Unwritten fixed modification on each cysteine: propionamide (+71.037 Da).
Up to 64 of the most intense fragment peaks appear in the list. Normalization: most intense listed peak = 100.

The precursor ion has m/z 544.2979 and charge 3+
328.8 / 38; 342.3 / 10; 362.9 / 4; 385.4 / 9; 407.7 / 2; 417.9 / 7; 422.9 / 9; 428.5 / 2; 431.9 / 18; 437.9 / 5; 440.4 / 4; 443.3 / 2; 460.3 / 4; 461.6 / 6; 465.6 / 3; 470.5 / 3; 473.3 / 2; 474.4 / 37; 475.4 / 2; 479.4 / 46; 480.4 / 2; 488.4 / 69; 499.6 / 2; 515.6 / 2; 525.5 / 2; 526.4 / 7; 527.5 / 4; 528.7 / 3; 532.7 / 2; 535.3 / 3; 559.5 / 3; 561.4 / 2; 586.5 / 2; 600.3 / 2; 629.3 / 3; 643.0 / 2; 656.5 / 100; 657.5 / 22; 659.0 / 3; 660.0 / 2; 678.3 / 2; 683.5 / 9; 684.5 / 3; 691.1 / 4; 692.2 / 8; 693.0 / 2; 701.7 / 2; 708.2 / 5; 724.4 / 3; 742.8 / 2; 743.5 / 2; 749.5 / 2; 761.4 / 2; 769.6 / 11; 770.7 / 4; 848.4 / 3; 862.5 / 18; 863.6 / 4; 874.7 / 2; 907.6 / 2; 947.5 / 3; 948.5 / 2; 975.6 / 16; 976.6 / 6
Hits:
1. TDGRGDFLLPVIAEK: very strong, 99%
Error: -0.5 ppm; Share of listed intensity explained: 69%; Backbone bonds with an ion: 8 of 14; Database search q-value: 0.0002
Peak assignments: 328.8: y6(2+); 385.4: y7(2+); 422.9: b8-H2O(2+); 431.9: b8(2+); 460.3: y4; 479.4: b9-H2O(2+); 488.4: b9(2+); 515.6: y9(2+); 559.5: y5; 586.5: b11(2+); 643.0: b12(2+); 656.5: y6; 657.5: y6 M+1; 708.2: y13(2+); 749.5: b7; 769.6: y7; 770.7: y7 M+1; 862.5: b8; 863.6: b8 M+1; 975.6: b9; 976.6: b9 M+1

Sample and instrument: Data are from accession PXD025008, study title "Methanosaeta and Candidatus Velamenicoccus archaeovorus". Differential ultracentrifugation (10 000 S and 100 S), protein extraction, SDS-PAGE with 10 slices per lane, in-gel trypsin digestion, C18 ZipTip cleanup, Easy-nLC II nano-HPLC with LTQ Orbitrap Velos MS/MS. Sample details: run type: fraction series; organism: Methanosaeta and Candidatus Velamenicoccus archaeovorus (enrichment culture); material: cells; medium: methanogenic medium with limonene as carbon source; extract: 10 000 S pellet (10kS cells); fraction: gel slice 04. The peptides result from digestion with trypsin. Instrument and fragmentation method: LTQ Orbitrap Velos, CID. Fragment m/z values are accurate only to about 0.5.